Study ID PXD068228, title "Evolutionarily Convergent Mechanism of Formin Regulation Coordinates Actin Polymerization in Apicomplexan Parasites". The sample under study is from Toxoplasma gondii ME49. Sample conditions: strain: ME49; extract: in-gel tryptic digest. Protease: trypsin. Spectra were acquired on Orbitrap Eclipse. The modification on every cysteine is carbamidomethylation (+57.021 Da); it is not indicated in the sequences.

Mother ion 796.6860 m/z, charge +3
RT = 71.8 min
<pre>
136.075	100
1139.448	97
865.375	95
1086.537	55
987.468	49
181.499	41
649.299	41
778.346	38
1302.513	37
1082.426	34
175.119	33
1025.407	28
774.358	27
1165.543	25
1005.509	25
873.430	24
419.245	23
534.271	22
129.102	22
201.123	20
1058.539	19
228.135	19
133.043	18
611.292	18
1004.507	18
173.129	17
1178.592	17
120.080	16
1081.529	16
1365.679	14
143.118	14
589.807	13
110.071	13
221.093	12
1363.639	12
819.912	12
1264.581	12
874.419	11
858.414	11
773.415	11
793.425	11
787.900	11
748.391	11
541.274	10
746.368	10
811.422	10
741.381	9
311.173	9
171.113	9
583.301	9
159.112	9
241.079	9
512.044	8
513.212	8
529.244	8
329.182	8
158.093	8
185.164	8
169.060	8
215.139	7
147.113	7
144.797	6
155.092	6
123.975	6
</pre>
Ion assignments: 175.119 is y_1 +R | 419.245 is y_3 +ML | 534.271 is y_4 +D | 649.299 is y_5 +D | 778.346 is y_6 +E | 865.375 is y_7 +S | 1025.407 is y_8 +C | 513.212 is y_8^2 | 1082.426 is y_9 +G | 1139.448 is y_10 +G | 1302.513 is y_11 +Y | 201.123 is b_2 +VT | 611.292 is b_5 +SWH | 774.358 is b_6 +Y | 873.430 is b_7 +V | 987.468 is b_9 +GG | 1086.537 is b_10 +V | 1363.639 is b_13 +YGG | 158.093 is y_1-NH3 | 173.129 is a_2 | 583.301 is a_5 | 746.368 is a_6 | 1058.539 is a_10 | 221.093 is int(YG) | 110.071 is immonium H | 133.043 is immonium C(cam) | 136.075 is immonium Y
Interpretation: VTSWHYVGGVYGGCSEDDMLR
Certainty: 0.99
Competing matches: n/a
Elemental formula: C103H150N28O34S2
Calculated monoisotopic mass: 2387.0311 Da
Error: +2.1 ppm
Matched intensity: 65%
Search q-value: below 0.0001
Source protein: Dipeptidyl peptidase 1 (CPC2, A0A125YLA1)
Location: 510-530
Organism: Toxoplasma gondii
Stretches of unproven order: V1-T2, S3-H5, M19-L20